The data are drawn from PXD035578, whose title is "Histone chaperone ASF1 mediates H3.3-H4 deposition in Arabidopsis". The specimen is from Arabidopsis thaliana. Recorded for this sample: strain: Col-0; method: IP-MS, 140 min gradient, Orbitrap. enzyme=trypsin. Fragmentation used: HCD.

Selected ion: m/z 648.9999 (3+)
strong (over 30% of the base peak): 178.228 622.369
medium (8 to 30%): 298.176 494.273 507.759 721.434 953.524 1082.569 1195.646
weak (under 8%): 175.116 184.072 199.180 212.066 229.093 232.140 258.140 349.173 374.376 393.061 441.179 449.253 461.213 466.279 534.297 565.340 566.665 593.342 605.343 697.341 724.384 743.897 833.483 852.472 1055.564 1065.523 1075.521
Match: NNTEYKLETMVGVYRK - high
Mods: none | Chemical formula: C85H137N23O27S | Theoretical neutral mass: 1943.9775 Da | Error: +0.2 ppm | Share of listed intensity explained: 42% | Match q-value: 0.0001 | Precursor neutral mass: 1943.978 Da | Residues the ladder does not order: T3-E4, Y5-K6, Y14-K16
What each peak is:
466.28: y3
565.34: y4
622.37: y5
721.43: y6
852.47: y7
953.52: y8
1082.57: y9
1195.65: y10
743.90: y12 2+
229.09: b2
449.25: y3-NH3
605.34: y5-NH3
1065.52: y9-NH3
212.07: b2-NH3
441.18: b4-H2O
1075.52: b9-H2O